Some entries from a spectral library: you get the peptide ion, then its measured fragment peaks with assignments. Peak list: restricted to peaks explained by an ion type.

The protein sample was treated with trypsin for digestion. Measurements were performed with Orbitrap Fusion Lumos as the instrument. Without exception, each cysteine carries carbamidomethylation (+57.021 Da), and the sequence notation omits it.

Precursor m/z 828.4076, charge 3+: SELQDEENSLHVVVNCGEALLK
110.071 ... 23 imm. H
129.102 ... 25 y1-H2O
130.086 ... 9 y1-NH3
147.113 ... 27 y1
189.087 ... 64 a2
217.082 ... 100 b2
260.197 ... 15 y2
330.165 ... 17 b3
357.176 ... 8 internal-LQD
444.318 ... 13 y4
669.863 ... 12 y12 2+
790.407 ... 27 y7
904.455 ... 32 y8
1003.516 ... 38 y9
1102.591 ... 45 y10
1201.655 ... 26 y11
1338.717 ... 28 y12
2025.986 ... 44 y18
2137.024 ... 39 y19-NH3
Conf.: high

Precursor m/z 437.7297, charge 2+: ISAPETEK
129.101 ... 17 y1-H2O
147.111 ... 11 y1
173.127 ... 35 a2
183.112 ... 23 b2-H2O
201.122 ... 16 b2
238.118 ... 100 internal-SAP-H2O
256.128 ... 55 internal-SAP
377.200 ... 26 y3
506.237 ... 11 y4
585.292 ... 11 y5-H2O
603.295 ... 75 y5
674.336 ... 30 y6
761.368 ... 75 y7
Conf.: high